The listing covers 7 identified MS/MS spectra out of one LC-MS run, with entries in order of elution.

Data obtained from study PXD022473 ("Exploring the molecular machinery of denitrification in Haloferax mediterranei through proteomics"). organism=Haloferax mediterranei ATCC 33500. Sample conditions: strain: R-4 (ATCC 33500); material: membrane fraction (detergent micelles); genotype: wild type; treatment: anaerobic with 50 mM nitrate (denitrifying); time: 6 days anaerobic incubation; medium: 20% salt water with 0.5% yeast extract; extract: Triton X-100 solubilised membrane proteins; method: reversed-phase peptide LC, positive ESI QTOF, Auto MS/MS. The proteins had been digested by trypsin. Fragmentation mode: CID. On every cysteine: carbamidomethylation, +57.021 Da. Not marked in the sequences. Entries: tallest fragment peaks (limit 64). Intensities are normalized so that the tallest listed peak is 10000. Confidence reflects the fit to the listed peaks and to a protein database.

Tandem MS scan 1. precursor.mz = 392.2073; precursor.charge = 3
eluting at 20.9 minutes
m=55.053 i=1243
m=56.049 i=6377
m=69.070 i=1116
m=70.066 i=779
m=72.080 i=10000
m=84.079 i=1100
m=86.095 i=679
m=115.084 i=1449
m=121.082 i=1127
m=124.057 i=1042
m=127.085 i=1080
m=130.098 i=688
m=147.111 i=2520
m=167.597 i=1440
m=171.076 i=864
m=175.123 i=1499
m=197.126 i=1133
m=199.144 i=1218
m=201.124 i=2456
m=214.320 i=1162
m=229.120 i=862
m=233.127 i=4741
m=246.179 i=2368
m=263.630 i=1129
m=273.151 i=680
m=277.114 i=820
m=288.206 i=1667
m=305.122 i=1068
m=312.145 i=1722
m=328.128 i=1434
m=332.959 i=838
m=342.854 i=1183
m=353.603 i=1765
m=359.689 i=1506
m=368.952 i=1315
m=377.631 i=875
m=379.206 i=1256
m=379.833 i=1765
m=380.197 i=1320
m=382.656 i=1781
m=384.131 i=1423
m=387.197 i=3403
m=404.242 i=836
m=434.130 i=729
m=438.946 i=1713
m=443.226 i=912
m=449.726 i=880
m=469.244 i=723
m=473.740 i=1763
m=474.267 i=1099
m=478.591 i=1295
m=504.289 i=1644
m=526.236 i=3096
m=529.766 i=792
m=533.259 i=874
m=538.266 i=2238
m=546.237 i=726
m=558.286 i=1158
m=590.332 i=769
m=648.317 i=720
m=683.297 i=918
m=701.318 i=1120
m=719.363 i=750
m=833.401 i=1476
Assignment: VEIDGKDGDVK
Match confidence: 0.99
Chemical formula: C49H83N13O20
Precursor error: +10.5 ppm
Matched intensity: 28%
Peak annotations:
  147.111 y1
  246.179 y2
  533.259 y5
  359.689 y7(2+)
  833.401 y8
  473.740 y9(2+)
  538.266 y10(2+)
  229.120 b2
  201.124 a2
  72.080 V immonium
  84.079 K-17 immonium
  86.095 L/I immonium

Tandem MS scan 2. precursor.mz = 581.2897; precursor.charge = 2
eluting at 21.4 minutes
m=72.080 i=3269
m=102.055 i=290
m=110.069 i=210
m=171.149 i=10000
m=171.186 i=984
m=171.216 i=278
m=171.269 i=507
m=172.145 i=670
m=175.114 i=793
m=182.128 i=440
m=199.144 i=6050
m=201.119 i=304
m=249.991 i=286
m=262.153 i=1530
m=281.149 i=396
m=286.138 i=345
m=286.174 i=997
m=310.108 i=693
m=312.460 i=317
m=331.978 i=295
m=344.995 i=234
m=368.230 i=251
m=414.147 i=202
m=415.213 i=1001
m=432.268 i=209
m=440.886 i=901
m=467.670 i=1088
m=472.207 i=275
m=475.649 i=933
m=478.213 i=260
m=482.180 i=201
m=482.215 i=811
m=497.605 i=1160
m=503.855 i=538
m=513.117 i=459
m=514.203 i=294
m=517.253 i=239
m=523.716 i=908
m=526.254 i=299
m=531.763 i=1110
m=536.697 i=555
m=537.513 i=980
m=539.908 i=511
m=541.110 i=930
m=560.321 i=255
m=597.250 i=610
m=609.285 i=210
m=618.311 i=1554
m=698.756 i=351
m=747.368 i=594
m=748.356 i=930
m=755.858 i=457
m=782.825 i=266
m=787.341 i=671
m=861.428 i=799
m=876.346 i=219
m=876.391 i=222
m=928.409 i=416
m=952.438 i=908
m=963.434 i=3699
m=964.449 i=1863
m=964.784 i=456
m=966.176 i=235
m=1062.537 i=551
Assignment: VVSEEGEGISR
Match confidence: 0.99
Chemical formula: C47H80N14O20
Precursor error: -2.1 ppm
Matched intensity: 56%
Peak annotations:
  262.153 y2
  281.149 y5(2+)
  618.311 y6
  747.368 y7
  876.391 y8
  963.434 y9
  482.215 y9(2+)
  531.763 y10(2+)
  199.144 b2
  286.174 b3
  415.213 b4
  787.341 b8
  526.254 b5-18
  171.149 a2
  72.080 V immonium
  102.055 E immonium

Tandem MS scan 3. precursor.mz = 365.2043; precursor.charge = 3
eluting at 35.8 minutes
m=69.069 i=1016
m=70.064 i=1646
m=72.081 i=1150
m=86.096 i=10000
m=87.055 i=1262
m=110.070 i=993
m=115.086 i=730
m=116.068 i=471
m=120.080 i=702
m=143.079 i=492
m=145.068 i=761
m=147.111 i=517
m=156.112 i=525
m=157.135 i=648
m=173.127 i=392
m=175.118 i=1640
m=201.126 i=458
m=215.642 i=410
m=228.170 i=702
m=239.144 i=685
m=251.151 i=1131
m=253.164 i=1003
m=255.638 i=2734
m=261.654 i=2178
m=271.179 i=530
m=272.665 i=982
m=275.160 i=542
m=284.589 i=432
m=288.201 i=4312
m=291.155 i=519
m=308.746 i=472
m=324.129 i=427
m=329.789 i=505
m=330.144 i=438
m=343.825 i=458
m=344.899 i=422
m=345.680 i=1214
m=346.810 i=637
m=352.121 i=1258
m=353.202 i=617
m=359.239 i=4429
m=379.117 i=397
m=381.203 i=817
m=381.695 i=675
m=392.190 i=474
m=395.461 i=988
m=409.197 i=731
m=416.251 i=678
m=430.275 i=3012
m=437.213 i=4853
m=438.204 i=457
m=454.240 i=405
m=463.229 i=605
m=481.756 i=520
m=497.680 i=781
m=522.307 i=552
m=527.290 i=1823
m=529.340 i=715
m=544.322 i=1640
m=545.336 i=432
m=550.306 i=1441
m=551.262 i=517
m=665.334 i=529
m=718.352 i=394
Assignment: IHDAINAALR
Match confidence: 0.90
Chemical formula: C47H80N16O14
Precursor error: -11.8 ppm
Matched intensity: 55%
Peak annotations:
  175.118 y1
  288.201 y2
  359.239 y3
  430.275 y4
  215.642 y4(2+)
  544.322 y5
  272.665 y5(2+)
  251.151 b2
  437.213 b4
  550.306 b5
  271.179 y2-17
  527.290 y5-17
  481.756 y9-18(2+)
  718.352 b7-17
  522.307 a5
  324.129 internal HDA
  86.096 L/I immonium
  87.055 N immonium
  110.070 H immonium

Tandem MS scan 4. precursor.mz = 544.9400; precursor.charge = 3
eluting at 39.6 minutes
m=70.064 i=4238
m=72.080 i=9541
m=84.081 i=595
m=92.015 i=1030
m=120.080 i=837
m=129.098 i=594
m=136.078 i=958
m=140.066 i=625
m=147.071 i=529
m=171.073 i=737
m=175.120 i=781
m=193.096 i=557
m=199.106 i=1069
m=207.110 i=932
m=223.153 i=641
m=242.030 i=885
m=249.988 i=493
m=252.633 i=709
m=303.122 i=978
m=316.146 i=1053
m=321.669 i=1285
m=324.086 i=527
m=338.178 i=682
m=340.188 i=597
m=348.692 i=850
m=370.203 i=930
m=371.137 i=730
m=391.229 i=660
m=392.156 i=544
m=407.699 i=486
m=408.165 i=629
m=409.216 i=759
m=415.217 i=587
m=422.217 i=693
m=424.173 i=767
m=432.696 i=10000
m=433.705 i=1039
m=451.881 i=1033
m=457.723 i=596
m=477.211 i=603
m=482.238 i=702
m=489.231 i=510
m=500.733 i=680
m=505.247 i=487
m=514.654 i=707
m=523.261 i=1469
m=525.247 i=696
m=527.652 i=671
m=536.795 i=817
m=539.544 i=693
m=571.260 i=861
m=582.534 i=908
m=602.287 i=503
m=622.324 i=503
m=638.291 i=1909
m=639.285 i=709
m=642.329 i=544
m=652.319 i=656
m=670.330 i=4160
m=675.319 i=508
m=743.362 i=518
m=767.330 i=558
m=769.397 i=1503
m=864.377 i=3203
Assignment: VNHATFVPENDAYR
Match confidence: 0.90
Chemical formula: C72H105N21O23
Precursor error: +17.7 ppm
Matched intensity: 57%
Peak annotations:
  175.120 y1
  338.178 y2
  409.216 y3
  638.291 y5
  767.330 y6
  864.377 y7
  432.696 y7(2+)
  482.238 y8(2+)
  422.217 b4
  523.261 b5
  670.330 b6
  769.397 b7
  505.247 b5-18
  652.319 b6-18
  70.064 P immonium
  72.080 V immonium
  120.080 F immonium
  136.078 Y immonium

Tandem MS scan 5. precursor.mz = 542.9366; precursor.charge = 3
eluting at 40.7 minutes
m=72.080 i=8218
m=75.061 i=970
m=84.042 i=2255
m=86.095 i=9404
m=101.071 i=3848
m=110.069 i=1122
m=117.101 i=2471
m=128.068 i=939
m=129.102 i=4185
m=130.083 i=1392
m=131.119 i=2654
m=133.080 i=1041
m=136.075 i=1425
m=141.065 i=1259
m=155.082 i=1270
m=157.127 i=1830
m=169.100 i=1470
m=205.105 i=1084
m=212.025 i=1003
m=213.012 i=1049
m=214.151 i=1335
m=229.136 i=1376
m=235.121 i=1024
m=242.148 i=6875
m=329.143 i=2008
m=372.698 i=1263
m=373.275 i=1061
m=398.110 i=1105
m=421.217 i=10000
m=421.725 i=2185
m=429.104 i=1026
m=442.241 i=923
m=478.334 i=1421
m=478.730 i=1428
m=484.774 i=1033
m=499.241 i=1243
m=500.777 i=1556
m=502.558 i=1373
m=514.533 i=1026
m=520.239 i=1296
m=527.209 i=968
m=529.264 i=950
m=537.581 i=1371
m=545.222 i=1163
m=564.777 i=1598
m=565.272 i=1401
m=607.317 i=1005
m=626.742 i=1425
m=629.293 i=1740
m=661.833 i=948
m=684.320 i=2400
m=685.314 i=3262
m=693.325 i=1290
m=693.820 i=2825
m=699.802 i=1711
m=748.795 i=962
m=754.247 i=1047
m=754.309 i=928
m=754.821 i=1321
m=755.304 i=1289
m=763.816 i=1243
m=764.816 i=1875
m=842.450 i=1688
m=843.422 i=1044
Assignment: LQQEATDPHFDVAR
Match confidence: 0.99
Chemical formula: C70H107N21O24
Precursor error: +5.0 ppm
Matched intensity: 44%
Peak annotations:
  607.317 y5
  372.698 y6(2+)
  421.217 y7(2+)
  478.730 y8(2+)
  529.264 y9(2+)
  564.777 y10(2+)
  629.293 y11(2+)
  693.325 y12(2+)
  242.148 b2
  442.241 y4-18
  684.320 y12-18(2+)
  214.151 a2
  329.143 internal QEA
  72.080 V immonium
  86.095 L/I immonium
  101.071 Q immonium
  110.069 H immonium

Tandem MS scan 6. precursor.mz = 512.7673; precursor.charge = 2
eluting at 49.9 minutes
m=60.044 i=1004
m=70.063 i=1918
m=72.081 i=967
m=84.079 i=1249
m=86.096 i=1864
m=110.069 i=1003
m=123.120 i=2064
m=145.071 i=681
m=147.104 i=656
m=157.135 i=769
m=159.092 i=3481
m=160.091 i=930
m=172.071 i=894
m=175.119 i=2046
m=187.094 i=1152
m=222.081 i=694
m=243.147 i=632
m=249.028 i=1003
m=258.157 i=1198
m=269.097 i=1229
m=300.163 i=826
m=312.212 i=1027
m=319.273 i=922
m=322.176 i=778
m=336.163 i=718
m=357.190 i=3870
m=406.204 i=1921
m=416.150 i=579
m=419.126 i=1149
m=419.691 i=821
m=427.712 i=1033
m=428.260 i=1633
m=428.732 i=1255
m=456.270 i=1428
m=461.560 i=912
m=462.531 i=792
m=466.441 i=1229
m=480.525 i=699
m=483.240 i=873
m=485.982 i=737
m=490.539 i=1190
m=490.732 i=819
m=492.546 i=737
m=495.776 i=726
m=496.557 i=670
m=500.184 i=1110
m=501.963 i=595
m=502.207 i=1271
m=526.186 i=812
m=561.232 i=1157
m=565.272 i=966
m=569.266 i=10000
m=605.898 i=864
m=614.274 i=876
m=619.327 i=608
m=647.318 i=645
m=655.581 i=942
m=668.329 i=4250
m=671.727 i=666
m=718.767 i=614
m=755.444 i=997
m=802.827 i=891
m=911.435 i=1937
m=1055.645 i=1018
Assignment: LGWVYGSSR
Match confidence: 0.99
Chemical formula: C47H69N13O13
Precursor error: +6.1 ppm
Matched intensity: 40%
Peak annotations:
  175.119 y1
  406.204 y4
  569.266 y5
  668.329 y6
  427.712 y7(2+)
  911.435 y8
  357.190 b3
  619.327 b5
  60.044 S immonium
  72.081 V immonium
  86.096 L/I immonium
  159.092 W immonium

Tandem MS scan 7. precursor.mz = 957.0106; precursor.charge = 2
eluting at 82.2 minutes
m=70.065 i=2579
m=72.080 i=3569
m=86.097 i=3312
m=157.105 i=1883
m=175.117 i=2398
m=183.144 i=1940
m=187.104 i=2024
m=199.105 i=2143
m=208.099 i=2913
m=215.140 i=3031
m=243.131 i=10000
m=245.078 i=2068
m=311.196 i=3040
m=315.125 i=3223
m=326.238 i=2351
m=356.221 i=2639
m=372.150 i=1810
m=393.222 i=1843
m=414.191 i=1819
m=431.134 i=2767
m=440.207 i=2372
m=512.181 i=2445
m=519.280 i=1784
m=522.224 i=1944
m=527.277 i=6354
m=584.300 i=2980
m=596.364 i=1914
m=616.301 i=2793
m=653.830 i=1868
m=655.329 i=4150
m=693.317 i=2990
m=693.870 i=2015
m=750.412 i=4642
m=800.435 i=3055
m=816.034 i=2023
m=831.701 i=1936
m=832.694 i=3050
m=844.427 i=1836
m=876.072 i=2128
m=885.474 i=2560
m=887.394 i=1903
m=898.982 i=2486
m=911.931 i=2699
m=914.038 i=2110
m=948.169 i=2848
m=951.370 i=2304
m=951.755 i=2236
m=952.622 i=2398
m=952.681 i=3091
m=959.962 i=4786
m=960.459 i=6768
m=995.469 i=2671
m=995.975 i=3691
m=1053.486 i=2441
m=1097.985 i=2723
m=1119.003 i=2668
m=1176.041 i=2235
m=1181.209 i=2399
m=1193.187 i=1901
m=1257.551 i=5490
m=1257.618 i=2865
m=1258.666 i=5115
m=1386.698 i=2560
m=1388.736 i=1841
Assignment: AGADVLGAPLYQHLGGAFR
Match confidence: 0.90
Chemical formula: C87H133N25O24
Precursor error: +5.8 ppm
Matched intensity: 28%
Peak annotations:
  175.117 y1
  393.222 y3
  885.474 y8
  1258.666 y11
  1386.698 y13
  693.870 y13(2+)
  750.412 y14(2+)
  315.125 b4
  414.191 b5
  527.277 b6
  584.300 b7
  655.329 b8
  1388.736 b14-18
  70.065 P immonium
  72.080 V immonium
  86.097 L/I immonium